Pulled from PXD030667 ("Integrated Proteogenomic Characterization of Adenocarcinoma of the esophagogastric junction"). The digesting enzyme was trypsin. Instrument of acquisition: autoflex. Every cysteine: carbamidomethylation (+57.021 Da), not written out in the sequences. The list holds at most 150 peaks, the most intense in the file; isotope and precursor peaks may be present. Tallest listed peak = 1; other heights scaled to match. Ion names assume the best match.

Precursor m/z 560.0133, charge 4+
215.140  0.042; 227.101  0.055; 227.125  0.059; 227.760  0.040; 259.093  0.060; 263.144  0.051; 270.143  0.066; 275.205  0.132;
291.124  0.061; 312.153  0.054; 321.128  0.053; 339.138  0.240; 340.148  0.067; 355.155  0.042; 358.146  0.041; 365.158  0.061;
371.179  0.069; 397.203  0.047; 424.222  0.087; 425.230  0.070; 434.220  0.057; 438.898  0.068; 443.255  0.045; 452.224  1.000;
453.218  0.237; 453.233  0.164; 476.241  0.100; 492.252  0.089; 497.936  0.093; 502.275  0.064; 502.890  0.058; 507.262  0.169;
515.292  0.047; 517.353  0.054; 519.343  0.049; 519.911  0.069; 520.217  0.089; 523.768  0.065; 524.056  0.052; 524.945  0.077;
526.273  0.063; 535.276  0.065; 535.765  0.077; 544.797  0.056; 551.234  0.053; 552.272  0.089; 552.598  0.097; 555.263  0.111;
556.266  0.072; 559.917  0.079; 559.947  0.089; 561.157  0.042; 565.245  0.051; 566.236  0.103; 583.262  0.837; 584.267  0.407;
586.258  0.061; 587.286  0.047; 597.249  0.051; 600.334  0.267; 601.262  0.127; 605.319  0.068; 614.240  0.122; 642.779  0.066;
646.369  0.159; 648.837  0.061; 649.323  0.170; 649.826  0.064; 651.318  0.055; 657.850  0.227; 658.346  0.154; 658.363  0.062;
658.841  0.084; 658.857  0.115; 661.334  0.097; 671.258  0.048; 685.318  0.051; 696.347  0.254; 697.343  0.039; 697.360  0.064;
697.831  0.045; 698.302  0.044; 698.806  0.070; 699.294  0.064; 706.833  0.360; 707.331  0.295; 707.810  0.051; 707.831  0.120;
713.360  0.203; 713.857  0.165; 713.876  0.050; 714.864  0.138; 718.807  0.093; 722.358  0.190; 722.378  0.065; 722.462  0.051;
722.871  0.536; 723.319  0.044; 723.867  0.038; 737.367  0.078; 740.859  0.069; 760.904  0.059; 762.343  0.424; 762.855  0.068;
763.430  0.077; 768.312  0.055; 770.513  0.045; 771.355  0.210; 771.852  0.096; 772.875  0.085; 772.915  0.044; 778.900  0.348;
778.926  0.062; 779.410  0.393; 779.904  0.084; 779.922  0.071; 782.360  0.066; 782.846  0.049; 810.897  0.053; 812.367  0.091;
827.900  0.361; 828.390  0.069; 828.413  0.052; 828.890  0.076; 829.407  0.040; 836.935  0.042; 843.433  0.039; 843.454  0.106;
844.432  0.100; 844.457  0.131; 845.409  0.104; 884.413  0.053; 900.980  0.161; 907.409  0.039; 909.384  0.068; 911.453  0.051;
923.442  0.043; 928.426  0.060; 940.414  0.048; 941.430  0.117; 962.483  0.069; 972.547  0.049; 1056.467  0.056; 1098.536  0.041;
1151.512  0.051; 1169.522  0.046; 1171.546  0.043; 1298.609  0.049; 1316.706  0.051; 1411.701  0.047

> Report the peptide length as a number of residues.
18 residues long.

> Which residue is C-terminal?
Lysine, written K.

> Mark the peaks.
275.205 -> y2 | 646.369 -> y5 | 941.430 -> y7 | 535.276 -> y8^2 | 649.323 -> y10^2 | 706.833 -> y11^2 | 771.355 -> y12^2 | 827.900 -> y13^2 | 552.272 -> y13^3 | 339.138 -> b3 | 452.224 -> b4 | 583.262 -> b5 | 696.347 -> b6 | 940.414 -> b8 | 843.454 -> y7-H3PO4 | 526.273 -> y8-H2O^2 | 600.334 -> y10-H3PO4^2 | 657.850 -> y11-H3PO4^2 | 697.831 -> y11-H2O^2 | 722.378 -> y12-H3PO4^2 | 762.343 -> y12-H2O^2 | 762.855 -> y12-NH3^2 | 778.900 -> y13-H3PO4^2 | 844.432 -> y14-H3PO4^2 | 884.413 -> y14-H2O^2 | 900.980 -> y15-H3PO4^2 | 321.128 -> b3-H2O | 434.220 -> b4-H2O | 565.245 -> b5-H2O | 566.236 -> b5-NH3 | 1151.512 -> b10-NH3 | 723.319 -> b12-H2O^2 | 259.093 -> internal-EE | 584.267 -> b5 iso1 | 649.826 -> y10^2 iso1 | 658.346 -> y11-H3PO4^2 iso1 | 707.331 -> y11^2 iso1 | 707.831 -> y11^2 iso2 | 771.852 -> y12^2 iso1

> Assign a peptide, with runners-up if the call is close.
HSNLMLEDLDKS(ph)QEEIKK
Est. probability: 0.99
Other contenders: none found

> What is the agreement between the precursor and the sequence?
That is an error of -9.2 ppm, since the calculated m/z is 560.0184.

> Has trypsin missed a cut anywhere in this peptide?
2, after K11 and K17.

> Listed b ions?
b3, b4, b5, b6 and b8.

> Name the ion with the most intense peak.
Ion b4 is the peak at m/z 452.224: the first 4 residues (HSNL), charge 1+.